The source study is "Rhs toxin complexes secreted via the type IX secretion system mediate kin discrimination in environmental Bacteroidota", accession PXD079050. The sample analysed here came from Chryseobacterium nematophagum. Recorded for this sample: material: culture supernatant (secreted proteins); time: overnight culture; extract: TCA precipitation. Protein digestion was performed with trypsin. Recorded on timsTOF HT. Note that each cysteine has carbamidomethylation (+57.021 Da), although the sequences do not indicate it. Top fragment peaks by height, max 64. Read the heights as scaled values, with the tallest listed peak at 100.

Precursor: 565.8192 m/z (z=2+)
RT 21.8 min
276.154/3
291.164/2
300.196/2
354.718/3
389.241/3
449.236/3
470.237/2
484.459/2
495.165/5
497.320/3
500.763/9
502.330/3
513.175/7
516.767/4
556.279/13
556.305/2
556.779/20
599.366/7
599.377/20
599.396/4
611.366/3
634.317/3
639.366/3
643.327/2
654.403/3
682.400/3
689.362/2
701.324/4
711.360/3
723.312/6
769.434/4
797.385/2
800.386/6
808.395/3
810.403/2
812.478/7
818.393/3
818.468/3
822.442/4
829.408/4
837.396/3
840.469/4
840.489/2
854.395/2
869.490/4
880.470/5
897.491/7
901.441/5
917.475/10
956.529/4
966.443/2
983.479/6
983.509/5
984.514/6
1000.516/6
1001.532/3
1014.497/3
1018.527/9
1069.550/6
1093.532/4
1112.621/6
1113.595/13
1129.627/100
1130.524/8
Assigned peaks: y_3 +GSK (291.164); y_5 +SA (449.236); y_7 +NA (634.317); b_5 (497.320); b_6 +N (611.366); b_7 +A (682.400); b_8 +S (769.434); b_9 +A (840.469); b_10 +G (897.491); b_11 +S (984.514); b_10-NH3 (880.470); a_7 (654.403); a_9 (812.478); a_10 (869.490); a_11 (956.529)
Likeliest peptide: RGLGLNASAGSK (0.90)
Mods: none
Chemical formula: C46H83N17O16
Explained intensity: 15%
From protein: T9SS C-terminal target domain-containing protein (D1632_13320, A0A3M7L755)
Residues: 744-755
Precursor neutral mass: 1129.624 Da
Order taken from the database: R1-L5